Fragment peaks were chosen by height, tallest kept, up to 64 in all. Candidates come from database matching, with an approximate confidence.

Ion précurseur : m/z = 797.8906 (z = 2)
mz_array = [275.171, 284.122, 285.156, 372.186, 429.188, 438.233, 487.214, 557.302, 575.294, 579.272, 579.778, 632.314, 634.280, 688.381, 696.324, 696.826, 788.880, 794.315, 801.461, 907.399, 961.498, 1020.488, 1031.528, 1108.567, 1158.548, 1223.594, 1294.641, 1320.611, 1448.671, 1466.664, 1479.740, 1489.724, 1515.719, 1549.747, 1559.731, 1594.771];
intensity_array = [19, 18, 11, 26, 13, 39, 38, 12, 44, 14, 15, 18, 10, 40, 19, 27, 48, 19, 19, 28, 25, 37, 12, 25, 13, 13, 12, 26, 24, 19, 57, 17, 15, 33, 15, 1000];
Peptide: DK(+57.02)ADFC(+57.02)IIHYAGK - 0.70; else (+57.02)-DKADFC(+57.02)IIHYAGK - 0.15; else D(+57.02)KADFC(+57.02)IIHYAGK - 0.05
Observed mass: 1593.767 Da
Assignments (first sequence): 275.171 y3, 284.122 b2-17, 372.186 b3, 429.188 int(HYAG), 438.233 y4, 487.214 b4, 575.294 y5, 579.272 b9^2, 579.778 b9^2+i, 634.280 b5, 688.381 y6, 696.324 b11^2, 696.826 b11^2+i, 788.880 p-18^2, 794.315 b6, 801.461 y7, 907.399 b7, 961.498 y8, 1020.488 b8, 1108.567 y9, 1223.594 y10, 1294.641 y11, 1320.611 b10, 1448.671 b12, 1479.740 y12, 1594.771 p

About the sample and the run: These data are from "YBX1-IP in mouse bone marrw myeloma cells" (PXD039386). Sample organism: Mus musculus. Conditions of this sample: material: bone marrow myeloma cells; treatment: immunoprecipitation with anti-YBX1 antibody; extract: YBX1 immunoprecipitate, in-gel trypsin digest. Digestion of the proteins employed trypsin. For these measurements the instrument was Q Exactive HF and fragmentation was done by CID.